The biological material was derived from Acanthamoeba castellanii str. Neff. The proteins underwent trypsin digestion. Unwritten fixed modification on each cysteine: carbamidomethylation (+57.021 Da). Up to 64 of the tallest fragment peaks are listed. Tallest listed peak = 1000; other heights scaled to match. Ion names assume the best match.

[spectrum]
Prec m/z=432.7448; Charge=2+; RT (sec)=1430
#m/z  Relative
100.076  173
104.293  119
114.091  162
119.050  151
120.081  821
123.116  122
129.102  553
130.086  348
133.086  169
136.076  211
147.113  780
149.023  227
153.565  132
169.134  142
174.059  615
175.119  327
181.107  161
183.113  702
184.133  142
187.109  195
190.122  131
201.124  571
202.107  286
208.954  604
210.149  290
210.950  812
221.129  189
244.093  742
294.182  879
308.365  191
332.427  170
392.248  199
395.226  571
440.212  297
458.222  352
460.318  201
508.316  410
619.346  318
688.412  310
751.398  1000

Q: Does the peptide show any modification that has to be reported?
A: No modifications to list.

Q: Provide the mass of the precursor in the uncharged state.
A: 863.475 Da, which is the difference m/z − 1.00728 multiplied by 2.

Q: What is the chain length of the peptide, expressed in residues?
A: 7 residues in total.

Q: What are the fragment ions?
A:
ion	m/z
y1	147.113
y2	294.182
y3	395.226
y4	508.316
y6	751.398
y1-H2O	129.102
y1-NH3	130.086
y5-NH3	619.346
a2	201.124
internal DQLT	458.222
imm. F	120.081

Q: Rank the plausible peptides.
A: LDQLTFK, almost certain

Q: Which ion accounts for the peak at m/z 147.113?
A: The m/z 147.113 peak is y1, meaning the last residue (K), charge 1+.

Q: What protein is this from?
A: Legumelike lectin family protein (ACA1_145760, L8GDX5), residues 468 to 474.

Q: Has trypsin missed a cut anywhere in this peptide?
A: None were missed.

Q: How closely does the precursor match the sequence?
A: The error is -0.3 ppm relative to the theoretical m/z of 432.7449.